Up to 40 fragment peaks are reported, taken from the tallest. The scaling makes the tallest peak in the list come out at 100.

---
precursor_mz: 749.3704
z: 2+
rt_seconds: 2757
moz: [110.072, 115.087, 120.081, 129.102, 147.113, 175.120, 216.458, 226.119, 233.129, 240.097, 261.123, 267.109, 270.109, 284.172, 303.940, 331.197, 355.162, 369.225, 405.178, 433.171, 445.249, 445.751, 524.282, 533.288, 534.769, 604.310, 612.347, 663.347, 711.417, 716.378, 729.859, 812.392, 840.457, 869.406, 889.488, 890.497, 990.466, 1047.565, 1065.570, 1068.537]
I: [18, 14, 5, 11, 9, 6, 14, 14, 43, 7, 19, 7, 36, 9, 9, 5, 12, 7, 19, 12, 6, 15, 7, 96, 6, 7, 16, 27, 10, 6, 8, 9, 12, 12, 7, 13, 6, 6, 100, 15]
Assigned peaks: 147.113 -> y1, 284.172 -> y2, 612.347 -> y6, 711.417 -> y7, 840.457 -> y8, 1065.570 -> y10, 533.288 -> y10^2, 663.347 -> y12^2, 270.109 -> b3, 433.171 -> b4, 129.102 -> y1-H2O, 1047.565 -> y10-H2O, 524.282 -> y10-H2O^2, 405.178 -> a4, 226.119 -> internal-PQ, 233.129 -> internal-PY-CO, 261.123 -> internal-PY, 355.162 -> internal-PQE, 110.072 -> Imm-H
Candidate: GDPYPQEVGATVHK 99%
Modified residues: none
Calculated monoisotopic mass: 1496.7260 Da
Mass error: +0.2 ppm
Explained intensity: 72%
Cleavages seen: 8 of 13
From protein: Ferrochelatase, mitochondrial (Fech, P22315)
Organism: Mus musculus

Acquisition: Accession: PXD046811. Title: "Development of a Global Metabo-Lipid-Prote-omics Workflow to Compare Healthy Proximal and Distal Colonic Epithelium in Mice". The sample derives from Mus musculus. Experimental condition: genotype: wild type; health: healthy. The proteins underwent trypsin digestion. Mass spectrometer: Q Exactive HF-X. Fragmentation method: HCD.